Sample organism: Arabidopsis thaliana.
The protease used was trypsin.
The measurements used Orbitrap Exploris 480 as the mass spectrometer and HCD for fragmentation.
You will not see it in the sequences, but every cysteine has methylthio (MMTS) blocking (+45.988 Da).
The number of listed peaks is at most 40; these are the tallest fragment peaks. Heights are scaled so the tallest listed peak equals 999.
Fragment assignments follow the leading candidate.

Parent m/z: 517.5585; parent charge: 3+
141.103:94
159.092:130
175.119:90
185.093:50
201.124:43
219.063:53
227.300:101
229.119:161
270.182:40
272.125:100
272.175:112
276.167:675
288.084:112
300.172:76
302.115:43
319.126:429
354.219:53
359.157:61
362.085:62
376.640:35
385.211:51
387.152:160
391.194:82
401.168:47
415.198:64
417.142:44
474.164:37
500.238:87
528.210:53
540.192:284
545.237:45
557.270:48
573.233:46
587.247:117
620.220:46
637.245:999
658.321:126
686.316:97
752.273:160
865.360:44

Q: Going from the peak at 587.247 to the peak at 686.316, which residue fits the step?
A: The match is valine (V): gap 99.069, residue mass 99.068.

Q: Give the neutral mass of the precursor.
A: Computed: 1549.654 Da. Method: (m/z − 1.00728) × 3.

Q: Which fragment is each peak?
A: 175.12 y1, 276.17 y2, 391.19 y3, 540.19 y4, 637.25 y5, 319.13 y5++, 752.27 y6, 376.64 y6++, 865.36 y7, 300.17 b2, 415.20 b3, 587.25 b5, 686.32 b6, 620.22 y5-NH3, 272.18 a2, 658.32 a6, 201.12 int. ID-CO, 229.12 int. ID, 270.18 int. GVI, 272.13 int. DGV, 288.08 int. DDG, 302.12 int. WD, 362.09 int. DPC, 385.21 int. DGVI, 387.15 int. DDGV, 417.14 int. WDD, 474.16 int. WDDG, 159.09 imm W

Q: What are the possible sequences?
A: LWDDGVIDPCDTR
Estimated confidence: 0.99

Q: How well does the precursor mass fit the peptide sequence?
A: We calculate m/z 517.5586, so the error is -0.3 ppm.